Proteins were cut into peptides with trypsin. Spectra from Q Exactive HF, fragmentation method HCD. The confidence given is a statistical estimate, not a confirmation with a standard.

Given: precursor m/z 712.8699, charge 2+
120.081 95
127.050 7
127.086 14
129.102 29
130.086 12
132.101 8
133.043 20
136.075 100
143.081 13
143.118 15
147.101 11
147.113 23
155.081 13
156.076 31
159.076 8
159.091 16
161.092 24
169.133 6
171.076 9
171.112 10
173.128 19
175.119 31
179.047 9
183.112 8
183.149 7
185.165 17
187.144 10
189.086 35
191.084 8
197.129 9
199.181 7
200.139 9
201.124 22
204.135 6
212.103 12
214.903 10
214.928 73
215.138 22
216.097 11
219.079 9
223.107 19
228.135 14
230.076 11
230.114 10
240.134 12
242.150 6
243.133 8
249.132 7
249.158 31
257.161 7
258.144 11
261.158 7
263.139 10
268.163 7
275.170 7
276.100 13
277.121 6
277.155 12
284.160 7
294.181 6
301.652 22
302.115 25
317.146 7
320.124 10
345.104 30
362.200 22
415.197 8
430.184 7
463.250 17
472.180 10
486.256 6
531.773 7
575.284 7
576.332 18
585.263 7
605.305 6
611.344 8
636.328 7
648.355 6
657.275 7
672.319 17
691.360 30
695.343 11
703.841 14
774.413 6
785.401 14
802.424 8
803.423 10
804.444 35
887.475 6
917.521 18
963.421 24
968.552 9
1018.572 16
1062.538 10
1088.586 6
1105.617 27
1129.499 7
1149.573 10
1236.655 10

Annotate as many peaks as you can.
y1 +K at 147.113 | y2 +Q at 275.170 | y3 +S at 362.200 | y4 +T at 463.250 | y5 +L at 576.332 | y6 +D at 691.360 | y7 +L at 804.444 | y8 +L at 917.521 | y9 +T at 1018.572 | y10 +S at 1105.617 | y11 +M at 1236.655 | b2 +TS at 189.086 | b3 +M at 320.124 | y1-18 at 129.102 | y1-17 at 130.086 | y2-18 at 257.161 | y2-17 at 258.144 | y10-17 at 1088.586 | b2-18 at 171.076 | b3-18 at 302.115 | a2 at 161.092 | internal TSQ at 317.146

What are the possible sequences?
1. TSMSTLLDLTSQK (almost certain)

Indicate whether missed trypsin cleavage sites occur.
No.

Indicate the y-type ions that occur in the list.
y1, y2, y3, y4, y5, y6, y7, y8, y9, y10 and y11.